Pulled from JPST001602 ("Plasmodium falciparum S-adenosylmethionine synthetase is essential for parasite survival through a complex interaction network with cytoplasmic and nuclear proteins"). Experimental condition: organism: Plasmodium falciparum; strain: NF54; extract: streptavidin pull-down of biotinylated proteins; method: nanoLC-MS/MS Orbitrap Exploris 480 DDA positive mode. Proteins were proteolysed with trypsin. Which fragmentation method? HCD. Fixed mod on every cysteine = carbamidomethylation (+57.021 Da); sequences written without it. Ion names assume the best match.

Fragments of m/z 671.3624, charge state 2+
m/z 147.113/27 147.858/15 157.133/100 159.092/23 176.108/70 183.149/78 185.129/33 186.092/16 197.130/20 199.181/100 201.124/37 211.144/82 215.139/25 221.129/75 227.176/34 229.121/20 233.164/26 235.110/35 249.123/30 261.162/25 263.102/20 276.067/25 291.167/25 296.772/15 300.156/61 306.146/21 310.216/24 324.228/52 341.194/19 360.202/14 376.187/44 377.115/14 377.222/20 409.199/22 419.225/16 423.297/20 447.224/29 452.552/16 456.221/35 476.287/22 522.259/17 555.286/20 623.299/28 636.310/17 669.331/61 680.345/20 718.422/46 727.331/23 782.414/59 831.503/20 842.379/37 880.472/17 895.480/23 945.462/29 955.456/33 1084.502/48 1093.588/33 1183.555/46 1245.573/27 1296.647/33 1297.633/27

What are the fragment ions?
y1: 147.113
a2: 157.133
b2: 185.129
b3: 300.156
b4: 447.224
y4: 522.259
y5: 669.331
y6: 782.414
y7-64: 831.503

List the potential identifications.
ALDFLLFDM[Oxidation]LK
ID confidence: firm